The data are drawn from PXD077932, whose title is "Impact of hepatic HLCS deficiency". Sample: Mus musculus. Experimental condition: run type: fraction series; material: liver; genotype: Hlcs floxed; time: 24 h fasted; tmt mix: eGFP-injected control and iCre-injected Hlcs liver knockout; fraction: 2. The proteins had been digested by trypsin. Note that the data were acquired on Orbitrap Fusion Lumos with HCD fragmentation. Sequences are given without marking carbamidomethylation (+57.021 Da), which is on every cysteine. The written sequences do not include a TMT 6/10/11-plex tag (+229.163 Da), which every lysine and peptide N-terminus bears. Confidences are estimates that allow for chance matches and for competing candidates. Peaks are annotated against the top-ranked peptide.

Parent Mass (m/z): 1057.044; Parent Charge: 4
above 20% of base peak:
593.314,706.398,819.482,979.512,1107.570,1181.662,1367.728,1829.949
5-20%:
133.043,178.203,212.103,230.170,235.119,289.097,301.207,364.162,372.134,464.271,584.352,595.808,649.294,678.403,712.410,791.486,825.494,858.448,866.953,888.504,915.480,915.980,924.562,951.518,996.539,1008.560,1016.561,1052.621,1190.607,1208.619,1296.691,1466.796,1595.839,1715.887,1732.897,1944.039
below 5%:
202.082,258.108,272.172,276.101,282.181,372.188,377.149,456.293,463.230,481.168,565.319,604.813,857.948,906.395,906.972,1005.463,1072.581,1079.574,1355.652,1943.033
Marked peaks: 272.172 (y(2)+ +RP), 456.293 (y(4)+ +AL), 584.352 (y(5)+ +Q), 712.410 (y(6)+ +Q), 825.494 (y(7)+ +L), 924.562 (y(8)+ +V), 1052.621 (y(9)+ +Q), 1181.662 (y(10)+ +E), 1296.691 (y(11)+ +D), 1367.728 (y(12)+ +A), 1466.796 (y(13)+ +V), 1595.839 (y(14)+ +E), 1732.897 (y(15)+ +H), 866.953 (y(15)++), 1829.949 (y(16)+ +P), 915.480 (y(16)++), 1943.033 (y(17)+ +L), 301.207 (b(1)+ +A), 464.271 (b(2)+ +Y), 593.314 (b(3)+ +E), 706.398 (b(4)+ +I), 819.482 (b(5)+ +I), 979.512 (b(6)+ +C), 1107.570 (b(7)+ +Q), 1208.619 (b(8)+ +T), 1355.652 (b(9)+ +M[Oxidation]), 857.948 (y(15)-H2O++), 906.972 (y(16)-NH3++), 1190.607 (b(8)-H2O+), 565.319 (a(3)+), 678.403 (a(4)+), 791.486 (a(5)+), 951.518 (a(6)+), 1079.574 (a(7)+), 202.082 (int NS), 235.119 (int PH), 258.108 (int QE), 276.101 (int M[Oxidation]Q), 289.097 (int CQ), 364.162 (int PHE), 372.188 (int NSGL), 377.149 (int QTM[Oxidation]), 463.230 (int PHEV), 649.294 (int PHEVAD), 133.043 (imm C(cam)), 230.170 (intact tag), 858.448 (y(15)-H2O++ 13C), 915.980 (y(16)++ 13C), 1944.039 (y(17)+ 13C)
Candidate: AYEIICQTM[Oxidation]QENSGLVVTLPHEVADEQVLQQALRP
Chance of being right: 0.99
Could also be: nothing close
Modifications: oxidation on M9 | Elemental formula: C180[13C]4H299N48[15N]O60S2 | Share of listed intensity explained: 89% | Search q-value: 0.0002 | Source protein: Urocanate hydratase (Uroc1, Q8VC12) | Location: 642-676 | Organism: Mus musculus | Observed mass: 4224.147 Da